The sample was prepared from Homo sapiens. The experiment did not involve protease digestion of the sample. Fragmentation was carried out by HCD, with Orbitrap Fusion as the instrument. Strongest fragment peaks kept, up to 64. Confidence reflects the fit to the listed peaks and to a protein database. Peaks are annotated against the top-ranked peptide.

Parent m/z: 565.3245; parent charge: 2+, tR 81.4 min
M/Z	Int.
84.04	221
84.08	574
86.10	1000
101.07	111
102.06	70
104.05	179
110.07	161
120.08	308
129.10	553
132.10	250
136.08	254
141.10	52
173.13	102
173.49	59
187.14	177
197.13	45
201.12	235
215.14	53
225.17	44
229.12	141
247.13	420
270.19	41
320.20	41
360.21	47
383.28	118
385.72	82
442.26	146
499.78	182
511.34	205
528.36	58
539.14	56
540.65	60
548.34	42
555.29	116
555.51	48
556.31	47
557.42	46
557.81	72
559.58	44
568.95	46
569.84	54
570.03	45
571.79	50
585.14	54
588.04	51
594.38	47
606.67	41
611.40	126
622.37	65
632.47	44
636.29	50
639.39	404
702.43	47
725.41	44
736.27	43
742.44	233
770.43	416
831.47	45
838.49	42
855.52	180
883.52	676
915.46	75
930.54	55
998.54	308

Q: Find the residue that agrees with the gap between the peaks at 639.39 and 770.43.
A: With a residue mass of 131.04, methionine (M) matches the gap of 131.04.

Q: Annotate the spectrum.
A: 132.10: y1; 247.13: y2; 360.21: y3; 270.19: b2; 383.28: b3; 511.34: b4; 639.39: b5; 320.20: b5++; 770.43: b6; 385.72: b6++; 883.52: b7; 442.26: b7++; 998.54: b8; 499.78: b8++; 229.12: y2-H2O; 622.37: b5-NH3; 611.40: a5; 742.44: a6; 855.52: a7; 556.31: p-H2O++; 84.04: immonium Q-NH3; 86.10: immonium L/I; 101.07: immonium Q; 104.05: immonium M

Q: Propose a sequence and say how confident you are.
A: RLLQQMIDI - 99%

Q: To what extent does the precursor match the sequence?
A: With a calculated m/z of 565.3235, the error comes to +1.7 ppm.

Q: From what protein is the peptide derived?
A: Spermatogenesis-associated protein 13 (SPATA13, Q96N96), residues 362 to 370; number of other genes with the same peptide: 1.

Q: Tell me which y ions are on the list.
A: y1, y2 and y3.

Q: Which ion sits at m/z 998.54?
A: That's b8 at m/z 998.54, in other words the first 8 residues (RLLQQMID), charge 1+.